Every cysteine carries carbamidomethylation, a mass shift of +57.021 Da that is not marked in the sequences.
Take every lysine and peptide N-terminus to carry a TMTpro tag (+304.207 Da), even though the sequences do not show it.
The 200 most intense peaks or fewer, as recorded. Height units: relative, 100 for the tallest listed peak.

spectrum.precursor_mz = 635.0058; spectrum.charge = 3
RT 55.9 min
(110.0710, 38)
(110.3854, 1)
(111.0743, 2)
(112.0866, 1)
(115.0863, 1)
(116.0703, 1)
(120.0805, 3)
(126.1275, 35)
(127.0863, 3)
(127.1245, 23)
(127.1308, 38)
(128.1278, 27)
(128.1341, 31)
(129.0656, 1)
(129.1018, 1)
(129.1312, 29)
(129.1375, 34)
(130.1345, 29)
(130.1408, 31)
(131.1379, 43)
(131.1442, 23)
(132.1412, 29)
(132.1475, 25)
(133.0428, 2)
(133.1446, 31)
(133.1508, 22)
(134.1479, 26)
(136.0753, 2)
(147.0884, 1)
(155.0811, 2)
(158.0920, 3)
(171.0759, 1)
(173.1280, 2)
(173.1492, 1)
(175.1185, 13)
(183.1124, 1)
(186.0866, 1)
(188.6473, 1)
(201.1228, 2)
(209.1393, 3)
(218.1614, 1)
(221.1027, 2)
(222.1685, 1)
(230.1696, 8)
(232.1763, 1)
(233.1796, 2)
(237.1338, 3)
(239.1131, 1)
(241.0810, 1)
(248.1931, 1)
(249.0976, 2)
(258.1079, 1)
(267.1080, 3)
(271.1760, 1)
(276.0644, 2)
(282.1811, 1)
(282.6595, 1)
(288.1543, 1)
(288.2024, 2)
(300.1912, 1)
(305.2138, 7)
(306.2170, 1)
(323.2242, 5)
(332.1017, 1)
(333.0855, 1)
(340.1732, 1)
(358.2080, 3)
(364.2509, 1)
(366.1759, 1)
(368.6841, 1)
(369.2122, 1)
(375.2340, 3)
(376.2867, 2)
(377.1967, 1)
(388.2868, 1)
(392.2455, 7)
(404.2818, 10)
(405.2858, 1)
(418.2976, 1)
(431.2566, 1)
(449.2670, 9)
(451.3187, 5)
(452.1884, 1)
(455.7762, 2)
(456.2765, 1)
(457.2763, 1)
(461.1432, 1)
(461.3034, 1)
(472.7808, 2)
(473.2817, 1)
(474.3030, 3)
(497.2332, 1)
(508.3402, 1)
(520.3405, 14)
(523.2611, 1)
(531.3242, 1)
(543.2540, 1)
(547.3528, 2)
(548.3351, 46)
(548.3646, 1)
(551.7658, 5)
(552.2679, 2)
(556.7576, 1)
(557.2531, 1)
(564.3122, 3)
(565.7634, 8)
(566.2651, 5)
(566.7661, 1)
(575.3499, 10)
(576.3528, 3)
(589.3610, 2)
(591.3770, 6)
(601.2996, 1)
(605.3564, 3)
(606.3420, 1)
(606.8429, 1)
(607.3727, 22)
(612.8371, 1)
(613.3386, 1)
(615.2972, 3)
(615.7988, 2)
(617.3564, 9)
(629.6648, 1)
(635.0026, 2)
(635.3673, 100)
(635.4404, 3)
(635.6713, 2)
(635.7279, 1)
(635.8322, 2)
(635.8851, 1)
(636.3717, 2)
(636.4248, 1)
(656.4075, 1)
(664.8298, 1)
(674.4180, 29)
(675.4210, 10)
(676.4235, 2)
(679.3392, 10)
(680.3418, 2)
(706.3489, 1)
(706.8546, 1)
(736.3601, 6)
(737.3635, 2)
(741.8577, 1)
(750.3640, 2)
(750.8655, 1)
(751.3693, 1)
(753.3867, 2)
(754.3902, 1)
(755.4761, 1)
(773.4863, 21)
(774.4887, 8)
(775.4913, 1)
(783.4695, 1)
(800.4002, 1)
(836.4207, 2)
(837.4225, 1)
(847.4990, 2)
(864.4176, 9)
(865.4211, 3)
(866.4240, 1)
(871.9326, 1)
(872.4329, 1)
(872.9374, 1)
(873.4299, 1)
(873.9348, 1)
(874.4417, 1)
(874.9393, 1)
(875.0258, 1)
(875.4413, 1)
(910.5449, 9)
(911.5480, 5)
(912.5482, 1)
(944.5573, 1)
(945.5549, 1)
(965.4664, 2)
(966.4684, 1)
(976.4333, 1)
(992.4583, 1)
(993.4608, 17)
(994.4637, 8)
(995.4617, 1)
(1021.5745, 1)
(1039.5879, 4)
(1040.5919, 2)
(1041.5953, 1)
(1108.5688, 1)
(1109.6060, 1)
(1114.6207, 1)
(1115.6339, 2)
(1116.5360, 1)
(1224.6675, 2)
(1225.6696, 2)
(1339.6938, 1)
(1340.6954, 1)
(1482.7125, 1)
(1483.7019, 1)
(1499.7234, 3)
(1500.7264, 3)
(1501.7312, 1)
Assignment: VCDGQEHVVTVSLR - high
Mods: only the fixed ones
Molecular formula: C74[13C]7H136N22[15N]2O26S
Monoisotopic mass: 1901.9954 Da
Intensity explained: 71%
Protein match: Growth arrest-specific protein 6 (GAS6, Q14393)
Organism: Homo sapiens
Order taken from the database: none
Labelled peaks:
  110.0710 H immonium
  111.0743 H immonium M+1
  112.0866 R-NH3 immonium
  126.1275 tag reporter
  127.1245 tag reporter
  127.1308 tag reporter
  128.1278 tag reporter
  128.1341 tag reporter
  129.1312 tag reporter
  129.1375 tag reporter
  130.1345 tag reporter
  130.1408 tag reporter
  131.1379 tag reporter
  131.1442 tag reporter
  132.1412 tag reporter
  132.1475 tag reporter
  133.0428 C(cam) immonium
  133.1446 tag reporter
  133.1508 tag reporter
  134.1479 tag reporter
  158.0920 y1-NH3
  173.1280 internal VT-CO
  175.1185 y1
  183.1124 internal VT-H2O
  186.0866 internal GQ
  201.1228 internal VT
  209.1393 internal HV-CO
  237.1338 internal HV
  239.1131 internal EH-CO
  249.0976 internal EH-H2O
  258.1079 internal QE
  267.1080 internal EH
  271.1760 y2-NH3
  276.0644 internal CD
  282.1811 internal VVT-H2O
  288.1543 internal TVS
  288.2024 y2
  300.1912 internal VVT
  305.2138 tag ion
  306.2170 tag ion M+1
  333.0855 internal CDG
  358.2080 y3-NH3
  366.1759 internal EHV
  375.2340 y3
  376.2867 a1
  404.2818 b1
  405.2858 b1 M+1
  452.1884 internal GQEH
  455.7762 y8++
  456.2765 y8++ M+1
  461.1432 internal CDGQ
  474.3030 y4
  556.7576 b7-H2O++
  564.3122 b2
  565.7634 b7++
  566.2651 b7++ M+1
  566.7661 b7++ M+2
  575.3499 y5
  576.3528 y5 M+1
  612.8371 y11++
  613.3386 y11++ M+1
  615.2972 b8++
  615.7988 b8++ M+1
  635.0026 precursor+++
  656.4075 y6-H2O
  664.8298 b9++
  674.4180 y6
  675.4210 y6 M+1
  676.4235 y6 M+2
  679.3392 b3
  680.3418 b3 M+1
  706.3489 b10-H2O++
  706.8546 b10-H2O++ M+1
  736.3601 b4
  737.3635 b4 M+1
  741.8577 y13-NH3++
  750.3640 y13++
  750.8655 y13++ M+1
  751.3693 y13++ M+2
  755.4761 y7-H2O
  773.4863 y7
  774.4887 y7 M+1
  775.4913 y7 M+2
  836.4207 a5
  837.4225 a5 M+1
  864.4176 b5
  865.4211 b5 M+1
  866.4240 b5 M+2
  910.5449 y8
  911.5480 y8 M+1
  912.5482 y8 M+2
  965.4664 a6
  966.4684 a6 M+1
  976.4333 b6-NH3
  993.4608 b6
  994.4637 b6 M+1
  995.4617 b6 M+2
  1021.5745 y9-H2O
  1039.5879 y9
  1040.5919 y9 M+1
  1041.5953 y9 M+2
  1224.6675 y11
  1225.6696 y11 M+1
  1339.6938 y12
  1340.6954 y12 M+1
  1499.7234 y13
  1500.7264 y13 M+1
  1501.7312 y13 M+2

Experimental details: Taxon: Homo sapiens. Digest: trypsin. Acquisition details: instrument Orbitrap Exploris 480, fragmentation HCD.